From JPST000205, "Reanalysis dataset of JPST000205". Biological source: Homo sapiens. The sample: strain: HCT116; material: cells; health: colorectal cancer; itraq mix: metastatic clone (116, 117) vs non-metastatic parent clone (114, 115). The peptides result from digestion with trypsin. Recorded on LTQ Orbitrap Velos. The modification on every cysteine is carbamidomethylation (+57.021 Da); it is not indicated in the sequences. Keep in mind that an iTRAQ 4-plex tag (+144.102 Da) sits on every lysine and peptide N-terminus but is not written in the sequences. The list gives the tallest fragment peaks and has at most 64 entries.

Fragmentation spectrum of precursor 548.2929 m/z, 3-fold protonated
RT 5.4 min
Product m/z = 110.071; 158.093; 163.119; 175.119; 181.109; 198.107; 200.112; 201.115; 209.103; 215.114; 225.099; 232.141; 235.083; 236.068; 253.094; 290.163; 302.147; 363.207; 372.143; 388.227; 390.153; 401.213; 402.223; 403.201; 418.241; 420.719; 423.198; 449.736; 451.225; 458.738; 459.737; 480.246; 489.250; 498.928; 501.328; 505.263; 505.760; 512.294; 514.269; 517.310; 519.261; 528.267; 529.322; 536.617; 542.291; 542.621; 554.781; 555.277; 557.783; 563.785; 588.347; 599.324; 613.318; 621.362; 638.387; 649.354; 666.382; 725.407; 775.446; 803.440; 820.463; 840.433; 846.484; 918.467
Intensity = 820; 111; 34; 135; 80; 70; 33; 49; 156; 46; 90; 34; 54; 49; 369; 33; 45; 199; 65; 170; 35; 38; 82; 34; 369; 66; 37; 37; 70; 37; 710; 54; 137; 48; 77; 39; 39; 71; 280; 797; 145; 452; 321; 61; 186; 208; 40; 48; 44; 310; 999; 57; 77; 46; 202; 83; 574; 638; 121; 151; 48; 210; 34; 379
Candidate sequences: {"RVEHHDHAVVSGR": 0.99}
Modifications: only the fixed ones
Chemical formula: C66[13C]3H111N26[15N]O20
Theoretical neutral mass: 1641.8570 Da
Error: -0.1 ppm
Matched intensity: 88%
Order taken from the database: R1-E3, V10-S11
Peaks accounted for: 588.347 y(6), 110.071 imm(H), 517.310 y(5), 459.737 b(6)++, 725.407 y(7), 666.382 b(4), 528.267 b(7)++, 918.467 b(6), 418.241 y(4), 253.094 HD internal, 529.322 b(3), 563.785 b(8)++, 840.433 y(8), 542.621 p-NH3+++, 638.387 a(4), 363.207 y(7)++, 542.291 p-H2O+++, 209.103 HA internal, 803.440 b(5), 519.261 b(7)-H2O++, 489.250 y(9)++, 175.119 y(1), 775.446 a(5), 158.093 y(1)-NH3, 225.099 HD-CO internal, 649.354 b(4)-NH3, 402.223 b(5)++, 181.109 HA-CO internal, 501.328 a(3), 613.318 b(9)++, 512.294 b(3)-NH3, 451.225 b(6)-NH3++, 420.719 y(8)++, 480.246 y(9)-H2O++, 555.277 b(8)-NH3++, 215.114 y(2)-NH3, 302.147 y(3)-NH3, 557.783 y(10)++, 554.781 b(8)-H2O++, 401.213 y(4)-NH3, 423.198 DHAV internal, 390.153 HHD internal, 232.141 y(2)